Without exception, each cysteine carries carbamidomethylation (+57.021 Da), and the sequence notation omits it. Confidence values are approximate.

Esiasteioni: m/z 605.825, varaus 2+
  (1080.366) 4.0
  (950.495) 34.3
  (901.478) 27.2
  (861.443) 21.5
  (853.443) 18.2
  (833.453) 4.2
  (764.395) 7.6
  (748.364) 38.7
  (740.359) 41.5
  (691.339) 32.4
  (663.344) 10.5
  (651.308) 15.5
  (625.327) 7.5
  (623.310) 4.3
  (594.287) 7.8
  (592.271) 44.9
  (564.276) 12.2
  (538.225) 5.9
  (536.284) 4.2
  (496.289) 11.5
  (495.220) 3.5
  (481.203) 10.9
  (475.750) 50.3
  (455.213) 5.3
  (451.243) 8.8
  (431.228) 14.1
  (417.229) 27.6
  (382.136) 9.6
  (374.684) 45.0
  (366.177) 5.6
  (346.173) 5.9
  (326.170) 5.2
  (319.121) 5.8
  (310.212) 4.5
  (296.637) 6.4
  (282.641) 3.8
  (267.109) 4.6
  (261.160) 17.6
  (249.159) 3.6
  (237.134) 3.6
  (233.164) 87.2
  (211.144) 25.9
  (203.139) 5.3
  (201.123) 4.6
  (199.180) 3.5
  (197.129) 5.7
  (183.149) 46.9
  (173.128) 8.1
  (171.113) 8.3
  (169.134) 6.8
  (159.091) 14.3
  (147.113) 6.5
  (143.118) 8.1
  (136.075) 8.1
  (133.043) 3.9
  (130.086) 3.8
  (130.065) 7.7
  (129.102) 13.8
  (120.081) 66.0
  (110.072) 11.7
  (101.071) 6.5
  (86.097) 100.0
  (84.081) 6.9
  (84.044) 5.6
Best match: LFPIDEHVGIA (0.99)
Modifications: none
Molecular formula: C57H87N13O16
Calculated monoisotopic mass: 1209.6394 Da
Share of listed intensity explained: 63%
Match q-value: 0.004
Taxon: Sordaria macrospora
Stretches of unproven order: L1-F2, H7-G9, I10-A11
Annotated peaks:
  84.04 Imm-E-H2O
  86.10 Imm-L/I
  110.07 Imm-H
  120.08 Imm-F
  143.12 int GI-CO
  171.11 int GI
  183.15 int PI-CO
  203.14 y2
  211.14 int PI
  233.16 a2
  237.13 int HV
  261.16 b2
  267.11 int EH
  326.17 int PID
  366.18 int EHV
  382.14 int DEH
  455.21 int PIDE
  475.75 y9(2+)
  481.20 int DEHV
  495.22 int IDEH
  496.29 y5
  592.27 int PIDEH
  625.33 y6
  691.34 int PIDEHV
  740.36 y7
  853.44 y8
  950.50 y9

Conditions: The sample comes from Sordaria macrospora. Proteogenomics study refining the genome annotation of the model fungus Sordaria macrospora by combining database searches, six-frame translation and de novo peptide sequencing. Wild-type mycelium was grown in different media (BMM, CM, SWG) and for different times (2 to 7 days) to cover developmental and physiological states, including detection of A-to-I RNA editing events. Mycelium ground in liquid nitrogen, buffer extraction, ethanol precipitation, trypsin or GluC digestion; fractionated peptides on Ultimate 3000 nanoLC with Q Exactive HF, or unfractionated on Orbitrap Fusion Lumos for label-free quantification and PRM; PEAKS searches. Sample conditions: strain: R19027 (wild type); genotype: wild type; genome: PRJNA391581; material: mycelium; time: 7 days; medium: BMM liquid medium; method: trypsin digestion, pH 8. Cleaved with trypsin.